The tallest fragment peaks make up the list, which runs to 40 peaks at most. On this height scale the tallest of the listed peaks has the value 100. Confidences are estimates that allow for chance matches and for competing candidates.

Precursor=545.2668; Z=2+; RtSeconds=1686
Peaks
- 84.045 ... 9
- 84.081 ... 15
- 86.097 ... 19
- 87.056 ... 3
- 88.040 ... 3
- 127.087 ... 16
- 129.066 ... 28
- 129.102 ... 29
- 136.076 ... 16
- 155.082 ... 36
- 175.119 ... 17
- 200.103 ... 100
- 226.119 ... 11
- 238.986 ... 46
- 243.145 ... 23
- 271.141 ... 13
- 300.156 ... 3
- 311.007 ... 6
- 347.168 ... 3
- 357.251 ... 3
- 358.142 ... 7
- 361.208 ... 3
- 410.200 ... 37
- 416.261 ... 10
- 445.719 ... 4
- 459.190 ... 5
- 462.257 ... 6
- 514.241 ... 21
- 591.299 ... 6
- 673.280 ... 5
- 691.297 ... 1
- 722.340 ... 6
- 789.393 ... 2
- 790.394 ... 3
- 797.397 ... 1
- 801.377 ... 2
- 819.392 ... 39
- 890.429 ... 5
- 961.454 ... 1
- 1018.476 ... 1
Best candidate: AGAAPMETVDK
Probability correct: 99%
Runners-up: none
Modifications: none
Elemental formula: C45H76N12O17S
Measured neutral mass: 1088.519 Da
Fragment matches:
361.208  y3
462.257  y4
591.299  y5
722.340  y6
819.392  y7
410.200  y7^2+
890.429  y8
445.719  y8^2+
129.066  b2
200.103  b3
271.141  b4
129.102  y1-H2O
801.377  y7-H2O
243.145  a4
358.142  PME internal
459.190  PMET internal
84.045  E-H2O immonium
84.081  K-NH3 immonium
88.040  D immonium

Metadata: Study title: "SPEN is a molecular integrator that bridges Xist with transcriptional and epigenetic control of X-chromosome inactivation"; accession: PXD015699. The sample is from Mus musculus. Sample conditions: material: nuclear extract; extract: GFP-trap immunoprecipitate. Peptides were produced with trypsin as the protease. These are HCD spectra acquired on Q Exactive HF-X.